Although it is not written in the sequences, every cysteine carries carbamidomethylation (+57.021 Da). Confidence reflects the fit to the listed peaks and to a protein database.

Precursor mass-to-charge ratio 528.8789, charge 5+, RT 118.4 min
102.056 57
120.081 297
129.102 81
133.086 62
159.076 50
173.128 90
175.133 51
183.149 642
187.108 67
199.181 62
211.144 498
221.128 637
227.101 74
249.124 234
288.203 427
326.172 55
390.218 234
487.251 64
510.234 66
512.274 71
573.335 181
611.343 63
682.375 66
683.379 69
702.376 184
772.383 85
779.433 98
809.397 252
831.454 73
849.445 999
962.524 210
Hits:
1) TFTVTEKPEVIDASELTPAVTTYK | about even
Neutral mass: 2639.358 Da
Peak assignments: 221.128 a2, 120.081 F immonium, 249.124 b2, 390.218 y7^2+, 779.433 y7, 129.102 y1-H2O, 512.274 y4, 682.375 y6, 611.343 y5, 102.056 E immonium, 326.172 int. PEV

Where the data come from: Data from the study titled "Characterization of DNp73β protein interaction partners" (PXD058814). Taxonomy: Homo sapiens. Sample conditions: strain: Saos-2; material: cells; extract: co-immunoprecipitate. The proteins underwent trypsin digestion. Spectra from Q Exactive HF, fragmentation method HCD.